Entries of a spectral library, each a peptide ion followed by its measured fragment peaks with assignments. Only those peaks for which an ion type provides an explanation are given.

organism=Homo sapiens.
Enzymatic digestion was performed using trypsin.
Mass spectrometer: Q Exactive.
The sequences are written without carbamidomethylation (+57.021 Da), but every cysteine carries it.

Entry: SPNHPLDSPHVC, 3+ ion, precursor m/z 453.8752
#1 157.097 , 273 "a2"
#2 179.048 , 433 "y1"
#3 185.092 , 214 "b2"
#4 278.116 , 307 "y2"
#5 415.175 , 209 "y3"
#6 512.226 , 304 "y4"
#7 714.287 , 470 "y6"
#8 827.370 , 261 "y7"
#9 924.421 , 1000 "y8"
#10 1272.575 , 470 "y11"
How sure: 0.99